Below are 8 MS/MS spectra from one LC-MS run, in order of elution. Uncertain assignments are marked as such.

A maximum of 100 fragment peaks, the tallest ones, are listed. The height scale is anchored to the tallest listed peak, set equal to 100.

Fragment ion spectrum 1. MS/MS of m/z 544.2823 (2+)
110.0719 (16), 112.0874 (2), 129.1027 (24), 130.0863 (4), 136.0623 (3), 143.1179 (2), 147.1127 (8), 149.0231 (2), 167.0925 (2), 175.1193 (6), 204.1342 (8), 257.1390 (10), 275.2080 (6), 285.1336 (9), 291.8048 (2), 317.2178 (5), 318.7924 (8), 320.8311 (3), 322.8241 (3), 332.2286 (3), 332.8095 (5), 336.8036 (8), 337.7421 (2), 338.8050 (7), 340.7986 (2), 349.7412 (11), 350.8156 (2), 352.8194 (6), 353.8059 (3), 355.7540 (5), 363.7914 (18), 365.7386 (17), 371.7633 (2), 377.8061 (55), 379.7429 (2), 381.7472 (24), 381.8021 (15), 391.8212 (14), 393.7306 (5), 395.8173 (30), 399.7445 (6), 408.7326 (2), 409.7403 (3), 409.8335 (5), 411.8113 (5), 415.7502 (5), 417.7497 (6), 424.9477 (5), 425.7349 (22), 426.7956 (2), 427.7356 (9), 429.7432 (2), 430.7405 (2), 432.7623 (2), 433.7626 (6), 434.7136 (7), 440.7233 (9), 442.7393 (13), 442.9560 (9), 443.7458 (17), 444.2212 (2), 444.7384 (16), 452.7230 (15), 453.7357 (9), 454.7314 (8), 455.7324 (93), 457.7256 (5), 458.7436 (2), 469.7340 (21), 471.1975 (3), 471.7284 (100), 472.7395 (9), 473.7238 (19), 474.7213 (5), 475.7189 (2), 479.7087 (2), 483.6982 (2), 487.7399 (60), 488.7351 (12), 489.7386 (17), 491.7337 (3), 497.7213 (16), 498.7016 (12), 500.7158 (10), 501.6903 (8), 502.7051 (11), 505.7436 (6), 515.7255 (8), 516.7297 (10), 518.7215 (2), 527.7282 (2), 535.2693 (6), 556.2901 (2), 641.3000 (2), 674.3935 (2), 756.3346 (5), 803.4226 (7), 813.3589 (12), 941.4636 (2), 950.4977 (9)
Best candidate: HFE[+57.0215]IGGDKK (confidence 0.30); else HFEIGGD[+57.0215]KK (confidence 0.05); else something unlisted (confidence 0.65)
The peaks do not settle the modification site.
Observed mass: 1086.550 Da
Ions assigned, assuming the first:
147.1127 y1 +K
275.2080 y2 +K
803.4226 y7
950.4977 y8 +F
285.1336 b2 +HF
471.1975 b3 +E[+57.0215]
641.3000 b5 +IG
813.3589 b7 +GD
941.4636 b8 +K
129.1027 y1-18
130.0863 y1-17
257.1390 a2
535.2693 precursor-18^2
110.0719 imm(H)

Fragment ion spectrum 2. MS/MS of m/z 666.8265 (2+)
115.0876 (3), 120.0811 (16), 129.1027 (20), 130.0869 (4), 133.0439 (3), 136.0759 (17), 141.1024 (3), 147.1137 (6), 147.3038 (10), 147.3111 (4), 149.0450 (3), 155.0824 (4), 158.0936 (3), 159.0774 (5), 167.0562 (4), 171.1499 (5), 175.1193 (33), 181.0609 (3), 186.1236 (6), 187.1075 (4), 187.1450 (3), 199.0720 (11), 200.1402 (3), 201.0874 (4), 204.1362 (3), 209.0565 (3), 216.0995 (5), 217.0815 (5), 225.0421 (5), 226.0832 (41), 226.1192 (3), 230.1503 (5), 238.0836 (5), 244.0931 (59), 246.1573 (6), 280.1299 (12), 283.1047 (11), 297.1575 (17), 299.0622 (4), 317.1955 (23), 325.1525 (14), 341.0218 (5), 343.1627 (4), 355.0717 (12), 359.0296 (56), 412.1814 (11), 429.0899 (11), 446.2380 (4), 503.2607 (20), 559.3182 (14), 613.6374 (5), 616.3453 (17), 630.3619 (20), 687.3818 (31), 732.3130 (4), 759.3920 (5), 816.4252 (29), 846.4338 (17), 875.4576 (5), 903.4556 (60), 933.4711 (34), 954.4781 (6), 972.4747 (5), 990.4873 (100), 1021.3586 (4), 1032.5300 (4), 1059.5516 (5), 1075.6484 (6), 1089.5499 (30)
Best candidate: ENVSSEALE[+57.0215]AAR (confidence 0.60); else ENVSSE[+57.0215]ALEAAR (confidence 0.15); else something unlisted (confidence 0.25)
The peaks do not settle the modification site.
Observed mass: 1331.638 Da
Ions assigned, assuming the first:
175.1193 y1 +R
246.1573 y2 +A
317.1955 y3 +A
503.2607 y4 +E[+57.0215]
616.3453 y5 +L
687.3818 y6 +A
816.4252 y7 +E
903.4556 y8 +S
990.4873 y9 +S
1089.5499 y10 +V
244.0931 b2 +EN
343.1627 b3 +V
158.0936 y1-17
972.4747 y9-18
226.0832 b2-18
325.1525 b3-18
412.1814 b4-18
216.0995 a2
187.1075 int(VS)
199.0720 int(SE-18)
201.0874 int(EA)
217.0815 int(SE)

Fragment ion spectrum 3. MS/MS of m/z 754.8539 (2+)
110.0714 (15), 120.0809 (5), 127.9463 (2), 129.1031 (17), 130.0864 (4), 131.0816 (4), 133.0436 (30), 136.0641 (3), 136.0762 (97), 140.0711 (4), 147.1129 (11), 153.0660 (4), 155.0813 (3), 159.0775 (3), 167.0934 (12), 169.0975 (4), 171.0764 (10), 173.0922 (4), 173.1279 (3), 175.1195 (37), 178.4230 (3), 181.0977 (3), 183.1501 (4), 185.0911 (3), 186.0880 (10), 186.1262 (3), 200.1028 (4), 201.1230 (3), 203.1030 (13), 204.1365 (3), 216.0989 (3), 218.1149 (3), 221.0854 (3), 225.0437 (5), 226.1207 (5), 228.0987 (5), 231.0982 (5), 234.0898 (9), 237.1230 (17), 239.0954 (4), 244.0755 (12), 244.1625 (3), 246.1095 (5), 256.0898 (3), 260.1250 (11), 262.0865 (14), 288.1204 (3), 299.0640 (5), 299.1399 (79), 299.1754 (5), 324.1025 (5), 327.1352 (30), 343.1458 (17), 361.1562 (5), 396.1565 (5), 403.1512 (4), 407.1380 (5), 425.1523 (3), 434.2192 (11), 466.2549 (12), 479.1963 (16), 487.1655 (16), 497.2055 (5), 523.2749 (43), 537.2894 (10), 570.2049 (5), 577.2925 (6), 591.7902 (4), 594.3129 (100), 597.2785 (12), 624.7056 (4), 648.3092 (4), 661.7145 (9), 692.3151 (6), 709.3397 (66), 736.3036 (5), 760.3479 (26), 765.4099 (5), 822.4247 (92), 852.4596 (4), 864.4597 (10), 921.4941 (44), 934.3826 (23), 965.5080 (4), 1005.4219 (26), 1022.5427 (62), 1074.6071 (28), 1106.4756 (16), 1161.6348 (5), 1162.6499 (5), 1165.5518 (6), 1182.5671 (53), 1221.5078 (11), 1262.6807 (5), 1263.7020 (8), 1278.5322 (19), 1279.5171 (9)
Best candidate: YYC[+57.0215]TVIDAPGH[+57.0215]R (confidence 0.70); else something unlisted (confidence 0.30)
Observed mass: 1507.693 Da
Ions assigned:
175.1195 y1 +R
523.2749 y4 +PGH[+57.0215]
594.3129 y5 +A
709.3397 y6 +D
822.4247 y7 +I
921.4941 y8 +V
1022.5427 y9 +T
1182.5671 y10 +C[+57.0215]
591.7902 y10^2
327.1352 b2 +YY
487.1655 b3 +C[+57.0215]
692.3151 y6-17
1165.5518 y10-17
570.2049 b4-18
299.1399 a2
155.0813 int(PG)
169.0975 int(AP)
173.1279 int(TV-28)
201.1230 int(TV)
226.1207 int(APG)
234.0898 int(C[+57.0215]T-28)
244.0755 int(C[+57.0215]T-18)
262.0865 int(C[+57.0215]T)
324.1025 int(YC[+57.0215])
343.1458 int(C[+57.0215]TV-18)
361.1562 int(C[+57.0215]TV)
407.1380 int(YC[+57.0215]T-18)
425.1523 int(YC[+57.0215]T)
110.0714 imm(H)
133.0436 imm(C(cam))
136.0762 imm(Y)

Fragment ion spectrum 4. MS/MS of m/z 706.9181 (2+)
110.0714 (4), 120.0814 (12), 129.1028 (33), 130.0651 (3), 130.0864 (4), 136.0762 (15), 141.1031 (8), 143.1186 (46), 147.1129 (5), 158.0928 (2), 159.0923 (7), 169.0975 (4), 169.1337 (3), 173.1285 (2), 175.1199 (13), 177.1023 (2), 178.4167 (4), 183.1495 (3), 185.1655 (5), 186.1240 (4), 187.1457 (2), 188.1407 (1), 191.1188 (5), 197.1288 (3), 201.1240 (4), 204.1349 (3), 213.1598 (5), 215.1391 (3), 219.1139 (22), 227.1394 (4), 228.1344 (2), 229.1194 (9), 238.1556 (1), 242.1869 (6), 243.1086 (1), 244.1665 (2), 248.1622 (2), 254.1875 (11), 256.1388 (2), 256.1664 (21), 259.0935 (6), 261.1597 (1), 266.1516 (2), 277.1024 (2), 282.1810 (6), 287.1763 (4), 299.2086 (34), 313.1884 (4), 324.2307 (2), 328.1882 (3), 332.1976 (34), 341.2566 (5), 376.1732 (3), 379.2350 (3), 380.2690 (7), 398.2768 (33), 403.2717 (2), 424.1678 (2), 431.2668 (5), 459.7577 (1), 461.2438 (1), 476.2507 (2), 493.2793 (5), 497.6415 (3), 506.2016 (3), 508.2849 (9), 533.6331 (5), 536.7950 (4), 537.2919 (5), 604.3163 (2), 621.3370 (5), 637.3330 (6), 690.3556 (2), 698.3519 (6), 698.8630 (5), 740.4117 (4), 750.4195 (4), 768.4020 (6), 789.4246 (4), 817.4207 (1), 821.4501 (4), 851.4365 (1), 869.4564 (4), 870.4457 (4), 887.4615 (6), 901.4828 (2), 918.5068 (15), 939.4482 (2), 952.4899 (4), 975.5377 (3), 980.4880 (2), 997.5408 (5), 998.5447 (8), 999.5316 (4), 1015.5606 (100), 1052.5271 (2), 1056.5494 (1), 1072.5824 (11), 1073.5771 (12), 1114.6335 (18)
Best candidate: [+57.0215]-LKVPPALNQFTK (confidence 0.55); else LK[+57.0215]VPPALNQFTK (confidence 0.20); else something unlisted (confidence 0.25)
The peaks do not settle the modification site.
Observed mass: 1411.822 Da
Ions assigned, assuming the first:
147.1129 y1 +K
248.1622 y2 +T
637.3330 y5 +NQF
750.4195 y6 +L
821.4501 y7 +A
918.5068 y8 +P
459.7577 y8^2
1015.5606 y9 +P
508.2849 y9^2
1114.6335 y10 +V
299.2086 b2 +[+57.0215]-LK
398.2768 b3 +V
129.1028 y1-18
130.0864 y1-17
901.4828 y8-17
997.5408 y9-18
998.5447 y9-17
282.1810 b2-17
380.2690 b3-18
143.1186 a1
141.1031 int(PA-28)
169.0975 int(PA)
169.1337 int(VP-28)
197.1288 int(VP)
228.1344 int(LN)
243.1086 int(NQ)
266.1516 int(PPA)
379.2350 int(PPAL)
493.2793 int(PPALN)
621.3370 int(PPALNQ)
120.0814 imm(F)

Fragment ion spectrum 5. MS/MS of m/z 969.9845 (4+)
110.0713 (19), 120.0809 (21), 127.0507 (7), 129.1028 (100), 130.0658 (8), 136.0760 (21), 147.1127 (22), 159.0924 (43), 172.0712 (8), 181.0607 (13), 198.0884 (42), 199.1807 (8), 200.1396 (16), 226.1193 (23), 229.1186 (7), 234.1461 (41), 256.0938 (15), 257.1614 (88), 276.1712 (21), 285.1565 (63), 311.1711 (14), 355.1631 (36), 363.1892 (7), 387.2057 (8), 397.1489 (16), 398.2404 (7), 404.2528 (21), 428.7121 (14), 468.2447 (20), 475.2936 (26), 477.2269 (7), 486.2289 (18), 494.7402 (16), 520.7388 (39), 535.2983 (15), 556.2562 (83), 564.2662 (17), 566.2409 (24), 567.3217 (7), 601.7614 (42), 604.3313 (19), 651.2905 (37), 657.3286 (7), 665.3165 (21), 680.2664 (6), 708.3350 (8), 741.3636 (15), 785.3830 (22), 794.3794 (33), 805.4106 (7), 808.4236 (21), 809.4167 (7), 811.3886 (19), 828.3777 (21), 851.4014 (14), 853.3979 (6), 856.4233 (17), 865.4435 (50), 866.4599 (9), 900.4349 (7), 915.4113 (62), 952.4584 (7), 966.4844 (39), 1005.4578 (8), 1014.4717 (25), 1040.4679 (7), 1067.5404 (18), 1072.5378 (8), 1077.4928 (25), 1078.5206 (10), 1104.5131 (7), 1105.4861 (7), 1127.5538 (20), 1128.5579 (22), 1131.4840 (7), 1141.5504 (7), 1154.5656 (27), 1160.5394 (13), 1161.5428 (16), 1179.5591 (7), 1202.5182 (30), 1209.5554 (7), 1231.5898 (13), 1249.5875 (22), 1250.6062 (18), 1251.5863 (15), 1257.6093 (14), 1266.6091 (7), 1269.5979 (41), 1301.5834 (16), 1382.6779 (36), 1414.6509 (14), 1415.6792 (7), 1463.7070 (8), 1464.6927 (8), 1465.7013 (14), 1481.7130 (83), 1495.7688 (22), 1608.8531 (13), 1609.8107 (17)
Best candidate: [+57.0215]-NIIHGSDGPETAKDEISLWFKPQELVSYTSNSEK (confidence 0.85); else something unlisted (confidence 0.15)
Explained intensity: 47%
Observed mass: 3875.909 Da
Ions assigned:
147.1127 y1 +K
363.1892 y3 +SE
477.2269 y4 +N
564.2662 y5 +S
665.3165 y6 +T
828.3777 y7 +Y
915.4113 y8 +S
1014.4717 y9 +V
1127.5538 y10 +L
1481.7130 y13 +PQE
741.3636 y13^2
1609.8107 y14 +K
805.4106 y14^2
1250.6062 y21^2
1160.5394 y31^3
172.0712 b1 +[+57.0215]-N
285.1565 b2 +I
398.2404 b3 +I
535.2983 b4 +H
794.3794 b7 +GSD
851.4014 b8 +G
1077.4928 b10 +PE
1249.5875 b12 +TA
811.3886 b15^2 +KDE
129.1028 y1-18
130.0658 y2-17^2
1463.7070 y13-18
1464.6927 y13-17
1231.5898 b12-18
257.1614 a2
355.1631 int(PQE)
387.2057 int(SLW)
397.1489 int(HGSD)
468.2447 int(PQEL)
110.0713 imm(H)
120.0809 imm(F)
136.0760 imm(Y)
159.0924 imm(W)
1128.5579 y10 iso1

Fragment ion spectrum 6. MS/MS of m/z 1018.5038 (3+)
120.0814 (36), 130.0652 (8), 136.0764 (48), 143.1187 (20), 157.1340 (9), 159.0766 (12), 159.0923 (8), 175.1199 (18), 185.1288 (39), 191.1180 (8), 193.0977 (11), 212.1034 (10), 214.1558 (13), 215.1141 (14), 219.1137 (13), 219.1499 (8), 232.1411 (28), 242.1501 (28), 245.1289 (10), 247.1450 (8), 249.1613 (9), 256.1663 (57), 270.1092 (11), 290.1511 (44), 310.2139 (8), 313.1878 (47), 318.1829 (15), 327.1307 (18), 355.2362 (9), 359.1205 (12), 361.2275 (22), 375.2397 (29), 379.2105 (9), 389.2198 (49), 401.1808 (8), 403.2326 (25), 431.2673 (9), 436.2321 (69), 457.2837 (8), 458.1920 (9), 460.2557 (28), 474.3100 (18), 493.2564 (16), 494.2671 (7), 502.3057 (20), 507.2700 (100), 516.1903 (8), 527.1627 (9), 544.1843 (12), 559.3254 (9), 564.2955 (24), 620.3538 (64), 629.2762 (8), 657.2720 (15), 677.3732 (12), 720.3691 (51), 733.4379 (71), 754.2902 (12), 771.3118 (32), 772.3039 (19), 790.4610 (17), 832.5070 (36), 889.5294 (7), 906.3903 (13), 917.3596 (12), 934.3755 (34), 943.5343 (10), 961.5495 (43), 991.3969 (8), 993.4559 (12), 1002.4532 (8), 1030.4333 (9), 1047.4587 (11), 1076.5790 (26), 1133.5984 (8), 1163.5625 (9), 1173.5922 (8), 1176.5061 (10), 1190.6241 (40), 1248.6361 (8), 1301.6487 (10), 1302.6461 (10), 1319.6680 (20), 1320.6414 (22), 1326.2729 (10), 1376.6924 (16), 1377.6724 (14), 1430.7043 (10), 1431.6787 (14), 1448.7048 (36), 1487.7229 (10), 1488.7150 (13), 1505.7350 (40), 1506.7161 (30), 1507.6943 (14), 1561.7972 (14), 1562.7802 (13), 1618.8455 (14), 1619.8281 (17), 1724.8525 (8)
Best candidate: IAAFVPND[+57.0215]GC[+57.0215]LNYIEENDEVLIAGFGR (confidence 0.20); else [+57.0215]-IAAFVPNDGC[+57.0215]LNYIEENDEVLIAGFGR (confidence 0.10); else something unlisted (confidence 0.70)
The peaks do not settle the modification site.
Observed mass: 3052.490 Da
Ions assigned, assuming the first:
175.1199 y1 +R
232.1411 y2 +G
379.2105 y3 +F
436.2321 y4 +G
507.2700 y5 +A
620.3538 y6 +I
733.4379 y7 +L
832.5070 y8 +V
961.5495 y9 +E
1076.5790 y10 +D
1190.6241 y11 +N
1319.6680 y12 +E
1448.7048 y13 +E
1561.7972 y14 +I
1724.8525 y15 +Y
185.1288 b2 +IA
256.1663 b3 +A
403.2326 b4 +F
502.3057 b5 +V
215.1141 y2-17
943.5343 y9-18
1173.5922 y11-17
1301.6487 y12-18
1302.6461 y12-17
1430.7043 y13-18
1431.6787 y13-17
157.1340 a2
375.2397 a4
474.3100 a5
191.1180 int(AF-28)
212.1034 int(PN)
219.1137 int(AF)
219.1499 int(FV-28)
242.1501 int(IAG)
247.1450 int(FV)
290.1511 int(AAF)
318.1829 int(AFV)
355.2362 int(LIAG)
359.1205 int(END)
389.2198 int(AAFV)
458.1920 int(NDEV)
120.0814 imm(F)
136.0764 imm(Y)

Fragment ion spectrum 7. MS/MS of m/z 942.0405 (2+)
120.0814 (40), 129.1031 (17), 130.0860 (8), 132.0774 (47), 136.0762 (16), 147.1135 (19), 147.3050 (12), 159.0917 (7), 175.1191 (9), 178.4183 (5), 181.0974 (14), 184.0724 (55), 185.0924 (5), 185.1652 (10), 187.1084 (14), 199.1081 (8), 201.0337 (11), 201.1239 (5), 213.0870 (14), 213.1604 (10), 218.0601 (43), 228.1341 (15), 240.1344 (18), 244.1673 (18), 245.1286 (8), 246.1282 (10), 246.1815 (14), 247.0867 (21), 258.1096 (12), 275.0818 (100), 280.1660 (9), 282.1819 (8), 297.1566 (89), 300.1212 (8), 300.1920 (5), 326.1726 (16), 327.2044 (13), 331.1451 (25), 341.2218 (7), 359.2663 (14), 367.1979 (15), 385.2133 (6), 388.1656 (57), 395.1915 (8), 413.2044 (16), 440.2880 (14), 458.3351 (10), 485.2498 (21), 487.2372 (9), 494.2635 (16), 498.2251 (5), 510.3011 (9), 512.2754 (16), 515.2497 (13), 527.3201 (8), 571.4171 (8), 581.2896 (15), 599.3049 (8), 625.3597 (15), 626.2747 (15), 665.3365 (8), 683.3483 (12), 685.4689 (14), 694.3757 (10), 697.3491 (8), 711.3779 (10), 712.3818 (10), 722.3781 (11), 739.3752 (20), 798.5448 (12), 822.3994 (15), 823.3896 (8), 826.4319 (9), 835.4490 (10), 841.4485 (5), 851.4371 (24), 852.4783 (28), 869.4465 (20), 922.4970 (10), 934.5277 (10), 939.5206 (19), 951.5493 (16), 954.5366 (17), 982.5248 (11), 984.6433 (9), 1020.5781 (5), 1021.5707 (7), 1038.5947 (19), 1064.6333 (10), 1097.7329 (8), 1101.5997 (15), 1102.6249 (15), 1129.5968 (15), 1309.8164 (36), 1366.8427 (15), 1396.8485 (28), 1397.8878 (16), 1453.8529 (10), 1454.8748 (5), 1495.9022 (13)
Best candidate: [+57.0215]-GC[+57.0215]IVSPDLSVLNLVIVK (confidence 0.70); else something unlisted (confidence 0.30)
Observed mass: 1882.066 Da
Ions assigned:
147.1135 y1 +K
246.1815 y2 +V
359.2663 y3 +I
458.3351 y4 +V
571.4171 y5 +L
685.4689 y6 +N
798.5448 y7 +L
984.6433 y9 +SV
1097.7329 y10 +L
1309.8164 y12 +PD
1396.8485 y13 +S
1495.9022 y14 +V
275.0818 b2 +[+57.0215]-GC[+57.0215]
388.1656 b3 +I
487.2372 b4 +V
129.1031 y1-18
130.0860 y1-17
247.0867 a2
282.1819 int(IVS-18)
300.1212 int(SPD)
300.1920 int(IVS)
326.1726 int(PDL)
327.2044 int(VLN)
341.2218 int(LNL)
413.2044 int(SPDL)
440.2880 int(VLNL)
512.2754 int(PDLSV)
625.3597 int(PDLSVL)

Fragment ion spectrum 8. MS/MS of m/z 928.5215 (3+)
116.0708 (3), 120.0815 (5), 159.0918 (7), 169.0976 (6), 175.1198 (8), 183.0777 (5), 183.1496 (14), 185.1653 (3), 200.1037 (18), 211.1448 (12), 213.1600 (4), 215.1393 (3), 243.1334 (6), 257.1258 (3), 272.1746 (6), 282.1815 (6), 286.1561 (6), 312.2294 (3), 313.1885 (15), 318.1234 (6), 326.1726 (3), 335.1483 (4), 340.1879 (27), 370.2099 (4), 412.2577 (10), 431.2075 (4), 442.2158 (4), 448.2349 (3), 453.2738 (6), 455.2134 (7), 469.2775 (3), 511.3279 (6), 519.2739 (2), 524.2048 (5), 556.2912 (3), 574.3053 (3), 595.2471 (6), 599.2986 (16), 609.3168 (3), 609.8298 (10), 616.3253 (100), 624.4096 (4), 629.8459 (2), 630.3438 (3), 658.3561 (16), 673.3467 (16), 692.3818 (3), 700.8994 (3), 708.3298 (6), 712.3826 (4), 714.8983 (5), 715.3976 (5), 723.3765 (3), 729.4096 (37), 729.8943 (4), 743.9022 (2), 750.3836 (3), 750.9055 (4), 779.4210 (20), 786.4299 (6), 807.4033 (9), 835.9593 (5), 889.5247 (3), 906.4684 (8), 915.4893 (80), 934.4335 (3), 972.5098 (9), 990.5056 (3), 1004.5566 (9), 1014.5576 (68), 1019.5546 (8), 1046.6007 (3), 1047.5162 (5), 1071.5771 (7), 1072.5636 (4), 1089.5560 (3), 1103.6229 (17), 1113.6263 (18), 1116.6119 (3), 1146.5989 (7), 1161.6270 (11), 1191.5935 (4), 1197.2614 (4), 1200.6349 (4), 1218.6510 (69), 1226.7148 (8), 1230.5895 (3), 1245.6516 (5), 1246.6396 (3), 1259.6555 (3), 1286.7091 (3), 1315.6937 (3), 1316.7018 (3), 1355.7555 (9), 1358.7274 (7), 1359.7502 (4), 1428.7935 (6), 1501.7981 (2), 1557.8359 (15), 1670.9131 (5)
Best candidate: AQLVVIAH[+57.0215]DVDPIELVVWLPALC[+57.0215]R (confidence 0.65); else AQLVVIAHD[+57.0215]VDPIELVVWLPALC[+57.0215]R (confidence 0.05); else something unlisted (confidence 0.30)
The peaks do not settle the modification site.
Observed mass: 2782.543 Da
Ions assigned, assuming the first:
175.1198 y1 +R
335.1483 y2 +C[+57.0215]
448.2349 y3 +L
519.2739 y4 +A
616.3253 y5 +P
729.4096 y6 +L
915.4893 y7 +W
1014.5576 y8 +V
1113.6263 y9 +V
1226.7148 y10 +L
1355.7555 y11 +E
200.1037 b2 +AQ
313.1885 b3 +L
412.2577 b4 +V
511.3279 b5 +V
624.4096 b6 +I
889.5247 b8 +AH[+57.0215]
1004.5566 b9 +D
1103.6229 b10 +V
1218.6510 b11 +D
609.8298 b11^2
1315.6937 b12 +P
658.3561 b12^2
1428.7935 b13 +I
714.8983 b13^2
1557.8359 b14 +E
779.4210 b14^2
1670.9131 b15 +L
835.9593 b15^2
318.1234 y2-17
431.2075 y3-17
599.2986 y5-17
712.3826 y6-17
183.0777 b2-17
1200.6349 b11-18
1019.5546 b18-17^2
169.0976 int(PA)
183.1496 int(PI-28)
185.1653 int(LV-28)
211.1448 int(PI)
213.1600 int(LV)
215.1393 int(IE-28)
243.1334 int(IE)
282.1815 int(LPA)
286.1561 int(VW)
312.2294 int(LVV)
326.1726 int(DPI)
340.1879 int(PIE)
442.2158 int(PALC[+57.0215])
453.2738 int(PIEL)
455.2134 int(DPIE)
159.0918 imm(W)
715.3976 b13^2 iso1
1316.7018 b12 iso1

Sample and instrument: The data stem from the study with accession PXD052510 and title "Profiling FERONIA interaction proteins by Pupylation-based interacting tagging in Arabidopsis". In terms of species, the sample is from Arabidopsis thaliana. The study profiles proteins interacting with the receptor kinase FERONIA in Arabidopsis using pupylation-based proximity tagging (PUP-IT) with FLAG-PupE enrichment. Protoplasts transiently expressing FER-PafA (or PafA alone) and seedlings or flowers of an estradiol-inducible PUP-IT FER transgenic line (estradiol versus DMSO) were analysed in triplicate. Experimental condition: strain: Col-0; extract: anti-FLAG immunoprecipitation of pupylated proteins. The digest was prepared with trypsin. These are HCD spectra acquired on Orbitrap Fusion Lumos.